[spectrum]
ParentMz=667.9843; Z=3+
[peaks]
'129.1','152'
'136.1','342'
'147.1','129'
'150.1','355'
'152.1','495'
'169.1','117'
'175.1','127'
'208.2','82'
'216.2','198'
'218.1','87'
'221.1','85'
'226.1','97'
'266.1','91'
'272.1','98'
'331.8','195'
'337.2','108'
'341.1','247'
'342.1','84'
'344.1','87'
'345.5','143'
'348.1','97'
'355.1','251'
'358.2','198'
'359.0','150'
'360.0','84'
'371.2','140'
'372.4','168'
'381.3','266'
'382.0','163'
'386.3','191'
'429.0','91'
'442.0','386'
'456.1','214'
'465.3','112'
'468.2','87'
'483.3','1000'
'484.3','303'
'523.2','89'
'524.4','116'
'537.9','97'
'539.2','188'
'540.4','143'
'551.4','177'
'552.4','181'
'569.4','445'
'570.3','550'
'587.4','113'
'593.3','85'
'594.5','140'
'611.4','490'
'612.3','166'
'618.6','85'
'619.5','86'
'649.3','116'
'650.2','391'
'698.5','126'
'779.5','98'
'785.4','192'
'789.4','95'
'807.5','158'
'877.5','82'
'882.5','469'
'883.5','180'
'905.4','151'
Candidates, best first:
1. NSRPSS(+79.97)PVNTPSSQPPAAK | 0.70
2. NSRPS(+79.97)SPVNTPSSQPPAAK | 0.20
3. NSRPSSPVNT(+79.97)PSSQPPAAK | 0.05
Source protein: Protein enabled homolog (Enah, Q03173)
Residues: 350-368
Organism: Mus musculus
Precursor neutral mass: 2000.931 Da
Annotation (first sequence):
147.1  y1
218.1  y2
386.3  y4
483.3  y5
611.4  y6
698.5  y7
785.4  y8
882.5  y9
442.0  y9²⁺
358.2  b3
905.4  b8
129.1  y1-H2O
465.3  y5-H2O
593.3  y6-H2O
807.5  b8-H3PO4
484.3  y5 M+1
612.3  y6 M+1
883.5  y9 M+1

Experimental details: Taxonomy: Mus musculus. The experiment used Orbitrap Fusion Lumos as its mass spectrometer. Fragment masses are of low resolution, good to about 0.5 m/z.